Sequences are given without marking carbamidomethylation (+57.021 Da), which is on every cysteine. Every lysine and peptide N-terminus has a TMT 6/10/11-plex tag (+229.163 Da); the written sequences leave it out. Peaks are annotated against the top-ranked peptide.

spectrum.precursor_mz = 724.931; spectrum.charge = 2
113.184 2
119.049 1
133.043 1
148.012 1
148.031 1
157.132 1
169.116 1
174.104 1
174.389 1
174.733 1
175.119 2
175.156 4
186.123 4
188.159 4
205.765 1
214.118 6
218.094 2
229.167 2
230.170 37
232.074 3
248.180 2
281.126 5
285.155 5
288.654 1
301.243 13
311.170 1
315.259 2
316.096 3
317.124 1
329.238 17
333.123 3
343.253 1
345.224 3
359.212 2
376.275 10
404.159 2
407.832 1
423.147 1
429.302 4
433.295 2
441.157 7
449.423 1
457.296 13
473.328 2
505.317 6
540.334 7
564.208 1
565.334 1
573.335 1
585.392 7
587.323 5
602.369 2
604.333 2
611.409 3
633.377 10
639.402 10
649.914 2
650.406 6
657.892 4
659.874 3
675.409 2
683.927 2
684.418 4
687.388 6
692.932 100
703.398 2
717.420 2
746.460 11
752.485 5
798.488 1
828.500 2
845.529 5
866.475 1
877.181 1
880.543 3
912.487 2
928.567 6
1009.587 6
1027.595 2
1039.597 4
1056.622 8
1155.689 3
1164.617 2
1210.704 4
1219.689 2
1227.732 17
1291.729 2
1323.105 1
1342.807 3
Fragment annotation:
ion	m/z
y_1+	376.275
y_2+	505.317
y_3+	633.377
y_4+	746.460
y_5+	845.529
b_1+	329.238
b_2+	457.296
b_3+	604.333
b_4+	703.398
y_5-NH3+	828.500
y_6-CH4SO+	928.567
y_7-CH4SO+	1056.622
b_3-CH4SO+	540.334
b_4-CH4SO+	639.402
b_5-CH4SO+	752.485
b_6-CH4SO+	880.543
b_7-CH4SO+	1009.587
a_1+	301.243
a_2+	429.302
a_4+	675.409
p-CH4SO++	692.932
whole tag	230.170
Peptide: VQM(ox)VLQEK [99%]
Elemental formula: C58[13C]8H115N13[15N]2O18S
Bond coverage: 7 of 7
Source protein: Nesprin-2 (Syne2, Q6ZWQ0)
Location: 4318-4325
Protein's organism: Mus musculus
Observed mass: 1447.847 Da
Order taken from the database: none

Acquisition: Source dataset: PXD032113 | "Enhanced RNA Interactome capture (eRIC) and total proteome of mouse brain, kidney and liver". Sample species: Mus musculus. Ex vivo enhanced RNA interactome capture (eRIC) was used to define the RNA-bound proteomes of mouse brain, kidney and liver, comparing UV-crosslinked organ cryosections with non-crosslinked controls and with the total proteome input. Conditions of this sample: strain: C57BL/6J; genotype: wild type. Proteolysis: trypsin. Spectra were acquired on Orbitrap Fusion Lumos.